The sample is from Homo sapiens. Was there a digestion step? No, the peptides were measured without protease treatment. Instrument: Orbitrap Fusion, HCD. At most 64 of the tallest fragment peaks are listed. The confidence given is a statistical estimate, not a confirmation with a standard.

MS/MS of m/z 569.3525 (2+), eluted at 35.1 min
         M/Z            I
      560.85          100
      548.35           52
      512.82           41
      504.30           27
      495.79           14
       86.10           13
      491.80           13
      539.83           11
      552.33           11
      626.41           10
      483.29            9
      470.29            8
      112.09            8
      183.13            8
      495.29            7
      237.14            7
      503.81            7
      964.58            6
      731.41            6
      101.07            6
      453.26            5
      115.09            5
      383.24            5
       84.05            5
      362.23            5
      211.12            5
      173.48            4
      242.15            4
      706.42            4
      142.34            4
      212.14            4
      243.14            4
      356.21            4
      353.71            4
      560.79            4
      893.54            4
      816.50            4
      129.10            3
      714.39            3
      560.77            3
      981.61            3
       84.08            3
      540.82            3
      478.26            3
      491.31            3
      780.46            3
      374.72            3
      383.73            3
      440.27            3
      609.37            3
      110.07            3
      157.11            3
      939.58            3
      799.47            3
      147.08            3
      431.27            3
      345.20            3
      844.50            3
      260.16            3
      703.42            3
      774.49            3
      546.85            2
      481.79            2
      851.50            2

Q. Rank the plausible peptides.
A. {"RAQRPRLQL": 0.99}

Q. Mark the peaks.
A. 84.05 imm. Q-NH3, 86.10 imm. L/I, 101.07 imm. Q, 112.09 imm. R-NH3, 211.12 b2-NH3, 242.15 y2-H2O, 243.14 y2-NH3, 260.16 y2, 356.21 b3, 374.72 b6-NH3++, 383.24 b6++, 431.27 b7-NH3++, 453.26 internal AQRP, 491.31 y8++, 495.29 b4-NH3, 503.81 b8++, 560.85 parent-NH3++, 609.37 b5, 626.41 y5, 893.54 y7-NH3, 964.58 y8-NH3, 981.61 y8